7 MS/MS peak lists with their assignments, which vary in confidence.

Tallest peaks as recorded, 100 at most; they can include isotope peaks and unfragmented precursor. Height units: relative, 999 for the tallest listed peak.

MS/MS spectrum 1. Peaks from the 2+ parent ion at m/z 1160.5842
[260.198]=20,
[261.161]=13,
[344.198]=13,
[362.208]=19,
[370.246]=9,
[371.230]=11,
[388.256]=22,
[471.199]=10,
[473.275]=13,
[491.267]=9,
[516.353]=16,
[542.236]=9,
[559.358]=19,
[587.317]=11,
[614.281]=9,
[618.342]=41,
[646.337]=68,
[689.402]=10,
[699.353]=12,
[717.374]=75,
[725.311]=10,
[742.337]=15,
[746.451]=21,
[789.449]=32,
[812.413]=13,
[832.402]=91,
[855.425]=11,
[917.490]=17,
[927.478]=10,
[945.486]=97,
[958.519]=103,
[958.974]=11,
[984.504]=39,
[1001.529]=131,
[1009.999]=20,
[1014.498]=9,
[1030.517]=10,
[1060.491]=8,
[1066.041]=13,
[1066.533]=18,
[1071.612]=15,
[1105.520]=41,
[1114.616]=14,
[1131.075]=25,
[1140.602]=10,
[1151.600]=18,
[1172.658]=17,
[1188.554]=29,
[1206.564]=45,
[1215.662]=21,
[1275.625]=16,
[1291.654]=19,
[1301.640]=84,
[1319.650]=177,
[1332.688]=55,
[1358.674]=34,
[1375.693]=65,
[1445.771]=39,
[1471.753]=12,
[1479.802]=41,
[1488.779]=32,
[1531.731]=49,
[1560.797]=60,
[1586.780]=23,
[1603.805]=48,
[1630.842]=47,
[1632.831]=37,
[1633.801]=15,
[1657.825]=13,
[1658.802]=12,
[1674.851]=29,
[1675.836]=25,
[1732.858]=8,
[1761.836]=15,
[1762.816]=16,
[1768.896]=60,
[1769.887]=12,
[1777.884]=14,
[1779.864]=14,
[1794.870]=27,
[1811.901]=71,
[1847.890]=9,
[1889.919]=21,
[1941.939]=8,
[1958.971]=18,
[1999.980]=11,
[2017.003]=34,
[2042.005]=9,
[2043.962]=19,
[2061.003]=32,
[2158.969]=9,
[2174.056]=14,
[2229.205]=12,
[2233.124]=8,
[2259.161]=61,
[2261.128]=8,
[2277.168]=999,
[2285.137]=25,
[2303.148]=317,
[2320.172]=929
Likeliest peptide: LFTFHADIC(+57.02)TLPDTEK(+43.01)QIK (0.90)
Monoisotopic mass: 2319.1569 Da; Matched intensity: 52%; Precursor neutral mass: 2319.154 Da
Annotation:
260.198 y2
261.161 b2
344.198 b3-H2O
362.208 b3
370.246 y3-H2O
371.230 y3-NH3
388.256 y3
471.199 int. FHAD
491.267 b4-H2O
559.358 y4
614.281 int. PDTEK(+43.01)
618.342 a5
646.337 b5
717.374 b6
742.337 int. PDTEK(+43.01)Q
789.449 y6
832.402 b7
917.490 a8
927.478 b8-H2O
945.486 b8
984.504 y8-NH3
1001.529 y8
1030.517 y17++
1105.520 b9
1114.616 y9
1188.554 b10-H2O
1206.564 b10
1215.662 y10
1291.654 a11
1301.640 b11-H2O
1319.650 b11
1358.674 y11-NH3
1375.693 y11
1471.753 y12-NH3
1488.779 y12
1531.731 b13
1586.780 y13-NH3
1603.805 y13
1657.825 y14-NH3
1674.851 y14
1761.836 b15
1794.870 y15-NH3
1811.901 y15
1941.939 y16-NH3
1958.971 y16
2042.005 y17-H2O
2043.962 b17-NH3
2174.056 b18
2320.172 parent

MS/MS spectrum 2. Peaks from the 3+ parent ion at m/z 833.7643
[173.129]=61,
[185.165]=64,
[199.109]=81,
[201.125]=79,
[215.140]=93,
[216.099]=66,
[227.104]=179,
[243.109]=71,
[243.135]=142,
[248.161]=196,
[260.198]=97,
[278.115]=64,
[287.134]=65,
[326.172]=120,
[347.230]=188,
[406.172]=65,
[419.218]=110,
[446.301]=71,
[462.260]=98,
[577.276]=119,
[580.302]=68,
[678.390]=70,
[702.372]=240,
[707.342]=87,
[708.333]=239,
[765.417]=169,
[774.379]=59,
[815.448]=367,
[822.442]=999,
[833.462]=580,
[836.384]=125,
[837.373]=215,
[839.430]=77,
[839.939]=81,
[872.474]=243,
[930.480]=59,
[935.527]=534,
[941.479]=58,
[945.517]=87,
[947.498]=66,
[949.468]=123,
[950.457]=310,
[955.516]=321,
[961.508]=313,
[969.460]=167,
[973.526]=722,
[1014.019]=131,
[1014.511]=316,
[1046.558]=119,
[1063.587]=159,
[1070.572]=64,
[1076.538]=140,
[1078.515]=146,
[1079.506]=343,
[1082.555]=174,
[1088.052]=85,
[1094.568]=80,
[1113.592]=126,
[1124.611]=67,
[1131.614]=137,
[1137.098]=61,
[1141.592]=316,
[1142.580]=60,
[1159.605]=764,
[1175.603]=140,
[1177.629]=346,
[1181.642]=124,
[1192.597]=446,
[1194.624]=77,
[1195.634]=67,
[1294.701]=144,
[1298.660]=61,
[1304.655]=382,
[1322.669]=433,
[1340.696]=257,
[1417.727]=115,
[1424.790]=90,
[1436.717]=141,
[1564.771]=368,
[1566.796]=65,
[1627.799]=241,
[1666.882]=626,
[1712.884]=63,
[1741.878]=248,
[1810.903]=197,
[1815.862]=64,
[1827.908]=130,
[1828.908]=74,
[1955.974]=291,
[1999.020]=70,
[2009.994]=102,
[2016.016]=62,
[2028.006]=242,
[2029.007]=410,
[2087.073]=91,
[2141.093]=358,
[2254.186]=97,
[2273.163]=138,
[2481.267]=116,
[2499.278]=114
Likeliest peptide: PEVSALDQEIIEVDPDTKEMLK (0.90)
Monoisotopic mass: 2498.2462 Da; Matched intensity: 17%; Precursor neutral mass: 2498.271 Da; Cleavage: one end was not made by the enzyme
Annotation:
199.109 a2
227.104 b2
260.198 y2
326.172 b3
961.508 y8
969.460 b9
1076.538 y9
1082.555 b10
1137.098 y20++
1175.603 y10
1177.629 b11-H2O
1192.597 y21-H2O++
1304.655 y11
1417.727 y12
1999.020 y17-NH3
2016.016 y17
2087.073 y18
2273.163 y20
2499.278 parent

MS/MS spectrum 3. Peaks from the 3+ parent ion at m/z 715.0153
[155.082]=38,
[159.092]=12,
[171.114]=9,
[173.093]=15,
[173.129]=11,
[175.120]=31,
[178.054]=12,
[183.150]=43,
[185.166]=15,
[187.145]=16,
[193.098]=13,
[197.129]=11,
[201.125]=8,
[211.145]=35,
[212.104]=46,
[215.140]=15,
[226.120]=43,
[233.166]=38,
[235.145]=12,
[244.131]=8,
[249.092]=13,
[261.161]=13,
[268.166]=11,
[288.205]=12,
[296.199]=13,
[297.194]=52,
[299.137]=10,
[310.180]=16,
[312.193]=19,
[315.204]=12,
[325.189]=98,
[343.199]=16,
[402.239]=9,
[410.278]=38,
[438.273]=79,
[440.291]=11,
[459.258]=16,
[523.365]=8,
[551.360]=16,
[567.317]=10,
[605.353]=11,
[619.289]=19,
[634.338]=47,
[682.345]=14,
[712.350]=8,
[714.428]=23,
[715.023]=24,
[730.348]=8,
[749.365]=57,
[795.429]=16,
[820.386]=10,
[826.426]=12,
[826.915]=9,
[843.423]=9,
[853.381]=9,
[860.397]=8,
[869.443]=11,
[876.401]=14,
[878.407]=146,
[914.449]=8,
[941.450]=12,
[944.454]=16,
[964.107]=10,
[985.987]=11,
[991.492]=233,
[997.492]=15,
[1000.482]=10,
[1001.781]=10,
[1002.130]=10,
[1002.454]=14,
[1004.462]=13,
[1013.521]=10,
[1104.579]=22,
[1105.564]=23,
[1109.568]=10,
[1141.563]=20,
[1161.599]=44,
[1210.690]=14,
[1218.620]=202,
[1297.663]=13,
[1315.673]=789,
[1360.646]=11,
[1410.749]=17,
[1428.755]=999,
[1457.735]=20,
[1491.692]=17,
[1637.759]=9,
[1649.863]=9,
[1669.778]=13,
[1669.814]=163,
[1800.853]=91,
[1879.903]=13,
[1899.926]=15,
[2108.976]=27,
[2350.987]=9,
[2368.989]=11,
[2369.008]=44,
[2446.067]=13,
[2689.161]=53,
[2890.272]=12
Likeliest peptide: ATAVMPDGQFKDISLSD(+57.02)YK (0.35)
Precursor neutral mass: 2142.024 Da
Annotation:
155.082 b2-H2O
173.093 b2
226.120 b3-H2O
244.131 b3
310.180 y2
315.204 a4
325.189 b4-H2O
343.199 b4
682.345 y5
715.023 parent+++
985.987 y17++
997.492 y8
1457.735 y12
1669.814 y14
1800.853 y15
1899.926 y16

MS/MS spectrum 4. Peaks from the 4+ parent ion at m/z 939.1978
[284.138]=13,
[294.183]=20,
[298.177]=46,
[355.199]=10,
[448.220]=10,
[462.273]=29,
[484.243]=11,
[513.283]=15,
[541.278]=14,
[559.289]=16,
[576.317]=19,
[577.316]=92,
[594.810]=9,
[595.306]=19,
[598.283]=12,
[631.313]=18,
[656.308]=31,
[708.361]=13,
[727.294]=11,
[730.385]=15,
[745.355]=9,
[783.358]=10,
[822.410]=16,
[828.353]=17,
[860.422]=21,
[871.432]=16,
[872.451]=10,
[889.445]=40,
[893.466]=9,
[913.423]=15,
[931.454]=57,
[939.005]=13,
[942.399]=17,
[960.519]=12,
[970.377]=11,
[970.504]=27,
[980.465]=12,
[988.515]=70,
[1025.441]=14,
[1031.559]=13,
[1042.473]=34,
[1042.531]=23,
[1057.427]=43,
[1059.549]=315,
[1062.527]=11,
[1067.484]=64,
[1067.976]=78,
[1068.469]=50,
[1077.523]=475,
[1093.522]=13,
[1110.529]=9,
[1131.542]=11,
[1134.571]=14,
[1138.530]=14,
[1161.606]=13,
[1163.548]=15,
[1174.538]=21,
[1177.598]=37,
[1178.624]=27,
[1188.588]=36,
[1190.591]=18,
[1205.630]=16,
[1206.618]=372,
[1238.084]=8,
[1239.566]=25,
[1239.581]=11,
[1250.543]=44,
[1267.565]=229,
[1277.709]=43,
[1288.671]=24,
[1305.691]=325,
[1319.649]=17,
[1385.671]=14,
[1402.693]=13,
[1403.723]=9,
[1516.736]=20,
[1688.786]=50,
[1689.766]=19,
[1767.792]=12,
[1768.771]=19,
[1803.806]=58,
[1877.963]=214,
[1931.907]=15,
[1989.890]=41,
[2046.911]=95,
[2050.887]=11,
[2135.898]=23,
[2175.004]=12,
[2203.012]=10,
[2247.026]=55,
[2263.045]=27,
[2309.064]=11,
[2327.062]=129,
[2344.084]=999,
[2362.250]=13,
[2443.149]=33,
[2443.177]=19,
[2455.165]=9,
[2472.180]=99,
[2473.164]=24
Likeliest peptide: no reliable match
Precursor neutral mass: 3752.762 Da

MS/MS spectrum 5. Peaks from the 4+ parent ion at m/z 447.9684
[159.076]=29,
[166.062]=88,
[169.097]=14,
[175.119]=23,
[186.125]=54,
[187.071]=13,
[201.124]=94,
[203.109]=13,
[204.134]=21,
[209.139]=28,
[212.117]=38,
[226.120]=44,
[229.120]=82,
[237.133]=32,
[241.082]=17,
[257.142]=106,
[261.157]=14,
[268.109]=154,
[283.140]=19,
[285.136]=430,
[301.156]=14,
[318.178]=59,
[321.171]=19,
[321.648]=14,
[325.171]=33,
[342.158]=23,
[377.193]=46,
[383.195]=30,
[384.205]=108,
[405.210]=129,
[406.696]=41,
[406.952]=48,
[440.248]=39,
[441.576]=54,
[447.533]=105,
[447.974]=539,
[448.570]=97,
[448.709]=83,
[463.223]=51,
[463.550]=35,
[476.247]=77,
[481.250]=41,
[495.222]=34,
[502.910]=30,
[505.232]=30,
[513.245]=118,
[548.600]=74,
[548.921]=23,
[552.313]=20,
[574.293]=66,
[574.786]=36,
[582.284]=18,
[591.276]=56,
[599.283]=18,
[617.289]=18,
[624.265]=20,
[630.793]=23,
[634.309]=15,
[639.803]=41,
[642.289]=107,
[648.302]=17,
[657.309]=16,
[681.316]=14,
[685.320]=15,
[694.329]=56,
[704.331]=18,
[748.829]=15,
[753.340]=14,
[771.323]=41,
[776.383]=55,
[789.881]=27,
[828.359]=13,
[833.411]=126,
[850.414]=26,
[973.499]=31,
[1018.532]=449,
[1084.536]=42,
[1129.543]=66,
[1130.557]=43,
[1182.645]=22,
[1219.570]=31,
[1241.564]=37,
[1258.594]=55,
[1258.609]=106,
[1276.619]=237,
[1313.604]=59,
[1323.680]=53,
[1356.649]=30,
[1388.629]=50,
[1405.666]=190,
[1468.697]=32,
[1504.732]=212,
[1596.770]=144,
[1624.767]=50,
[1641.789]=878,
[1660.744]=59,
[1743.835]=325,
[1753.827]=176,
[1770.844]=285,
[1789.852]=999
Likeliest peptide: FHVEEEGKGK(+57.02)DASGNK (0.70)
Precursor neutral mass: 1787.844 Da
Annotation:
159.076 int. AS
186.125 int. GK
187.071 int. EG
201.124 int. VE-CO
203.109 y4++
209.139 int. HV-CO
229.120 int. VE
237.133 int. HV
257.142 a2
261.157 y2
285.136 b2
301.156 y3-NH3
318.178 y3
321.171 y9+++
321.648 b5++
383.195 y11+++
384.205 b3
405.210 y4
476.247 y5
481.250 y9++
495.222 int. HVEE
513.245 b4
574.293 y11++
591.276 y6
642.289 b5
648.302 b11-H2O++
657.309 b11++
694.329 y13-H2O++
771.323 b6
776.383 y7
828.359 b7
833.411 y8
1018.532 y10
1129.543 y11-H2O
1258.609 y12-H2O
1276.619 y12
1313.604 b11
1388.629 y13-NH3
1405.666 y13
1504.732 y14
1624.767 b15-H2O
1641.789 y15

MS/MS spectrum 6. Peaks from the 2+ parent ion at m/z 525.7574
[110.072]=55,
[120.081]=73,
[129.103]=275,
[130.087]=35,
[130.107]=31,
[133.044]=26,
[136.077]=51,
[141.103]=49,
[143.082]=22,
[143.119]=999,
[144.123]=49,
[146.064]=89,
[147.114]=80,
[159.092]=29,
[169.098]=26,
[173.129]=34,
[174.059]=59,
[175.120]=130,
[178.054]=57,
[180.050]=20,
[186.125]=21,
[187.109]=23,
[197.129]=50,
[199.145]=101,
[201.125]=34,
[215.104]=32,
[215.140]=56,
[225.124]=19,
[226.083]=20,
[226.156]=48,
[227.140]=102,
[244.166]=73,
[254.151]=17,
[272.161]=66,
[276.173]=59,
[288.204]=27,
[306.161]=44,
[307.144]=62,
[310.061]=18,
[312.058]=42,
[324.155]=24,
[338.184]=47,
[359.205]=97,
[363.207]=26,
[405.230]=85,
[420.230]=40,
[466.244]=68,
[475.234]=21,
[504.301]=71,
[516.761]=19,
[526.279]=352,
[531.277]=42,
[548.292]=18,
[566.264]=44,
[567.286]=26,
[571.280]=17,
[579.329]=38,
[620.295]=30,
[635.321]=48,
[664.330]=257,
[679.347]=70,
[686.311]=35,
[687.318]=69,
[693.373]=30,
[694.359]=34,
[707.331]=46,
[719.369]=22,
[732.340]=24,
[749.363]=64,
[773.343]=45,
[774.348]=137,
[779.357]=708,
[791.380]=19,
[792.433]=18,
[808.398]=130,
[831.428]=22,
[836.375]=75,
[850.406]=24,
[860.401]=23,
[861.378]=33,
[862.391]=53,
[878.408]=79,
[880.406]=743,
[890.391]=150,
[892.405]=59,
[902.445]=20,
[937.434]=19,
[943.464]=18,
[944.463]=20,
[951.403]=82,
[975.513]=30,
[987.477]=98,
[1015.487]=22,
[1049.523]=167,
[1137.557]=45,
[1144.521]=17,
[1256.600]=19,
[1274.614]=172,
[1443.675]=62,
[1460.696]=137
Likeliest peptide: (+57.02)-LTDC(+57.02)VVMR (0.40)
Precursor neutral mass: 1049.500 Da
Annotation:
133.044 C(cam) immonium
143.119 a1
144.123 a1 iso1
175.120 y1
199.145 int. VV
244.166 a2
254.151 b2-H2O
272.161 b2
306.161 y2
324.155 y5-NH3++
405.230 y3
504.301 y4
664.330 y5
779.357 y6
862.391 y7-H2O
880.406 y7

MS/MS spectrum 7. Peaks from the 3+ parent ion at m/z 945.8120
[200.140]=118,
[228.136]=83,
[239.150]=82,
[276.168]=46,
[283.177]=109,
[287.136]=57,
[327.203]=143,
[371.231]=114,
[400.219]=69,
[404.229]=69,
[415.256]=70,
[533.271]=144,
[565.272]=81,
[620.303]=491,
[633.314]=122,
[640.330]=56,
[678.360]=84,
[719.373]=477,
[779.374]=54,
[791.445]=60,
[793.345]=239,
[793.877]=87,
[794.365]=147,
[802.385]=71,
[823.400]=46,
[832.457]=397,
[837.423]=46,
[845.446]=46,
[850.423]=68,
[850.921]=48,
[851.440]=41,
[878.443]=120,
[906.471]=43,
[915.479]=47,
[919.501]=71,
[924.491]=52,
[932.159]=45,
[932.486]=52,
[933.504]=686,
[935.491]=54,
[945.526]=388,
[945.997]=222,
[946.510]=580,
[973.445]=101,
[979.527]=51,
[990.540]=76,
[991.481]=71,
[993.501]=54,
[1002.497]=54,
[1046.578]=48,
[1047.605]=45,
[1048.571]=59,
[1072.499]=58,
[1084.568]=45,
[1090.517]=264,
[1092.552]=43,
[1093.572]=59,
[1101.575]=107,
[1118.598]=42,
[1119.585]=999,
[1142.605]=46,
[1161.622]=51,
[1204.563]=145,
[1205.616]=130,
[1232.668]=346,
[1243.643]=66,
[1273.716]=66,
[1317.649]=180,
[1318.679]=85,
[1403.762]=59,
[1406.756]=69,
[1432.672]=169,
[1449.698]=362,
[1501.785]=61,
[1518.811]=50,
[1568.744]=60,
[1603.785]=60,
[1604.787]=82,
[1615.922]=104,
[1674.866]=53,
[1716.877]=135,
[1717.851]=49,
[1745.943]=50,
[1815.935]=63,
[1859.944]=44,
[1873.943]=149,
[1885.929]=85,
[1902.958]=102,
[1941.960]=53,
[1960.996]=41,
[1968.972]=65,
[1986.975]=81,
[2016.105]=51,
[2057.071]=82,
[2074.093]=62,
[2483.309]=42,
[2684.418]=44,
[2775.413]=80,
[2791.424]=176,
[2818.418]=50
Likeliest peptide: RNQSFC(+57.02)PTVNLDK(+43.01)LWTLVSEQTR (0.90)
Monoisotopic mass: 2834.4134 Da; Matched intensity: 54%; Precursor neutral mass: 2834.414 Da
Annotation:
200.140 int. NL-CO
228.136 int. NL
276.168 y2
287.136 int. DK(+43.01)
327.203 int. VNL
400.219 int. LDK(+43.01)
404.229 y3
533.271 y4
620.303 y5
633.314 b5
640.330 int. PTVNLD
719.373 y6
793.345 b6
793.877 b13-NH3++
802.385 b13++
832.457 y7
850.423 b14-NH3++
850.921 b14-NH3++ iso1
933.504 y8
973.445 b8-H2O
993.501 b16-H2O++
1002.497 b16++
1072.499 b9-H2O
1090.517 b9
1101.575 y9-H2O
1119.585 y9
1204.563 b10
1232.668 y10
1317.649 b11
1403.762 y11
1432.672 b12
1501.785 y12-NH3
1518.811 y12
1603.785 b13
1604.787 b13 iso1
1745.943 y14
1885.929 b15-NH3
1986.975 b16-NH3

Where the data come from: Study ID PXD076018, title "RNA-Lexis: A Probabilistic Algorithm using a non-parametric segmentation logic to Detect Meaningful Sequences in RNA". Material from Homo sapiens was analysed. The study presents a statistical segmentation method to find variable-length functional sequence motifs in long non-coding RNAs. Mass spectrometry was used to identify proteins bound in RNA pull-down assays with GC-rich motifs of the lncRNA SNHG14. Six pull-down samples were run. The enzyme used for digestion was trypsin. Instrument of acquisition: Orbitrap Exploris 480. The peak lists were processed by MaxQuant, which moves fragments of known charge to their 1+ m/z.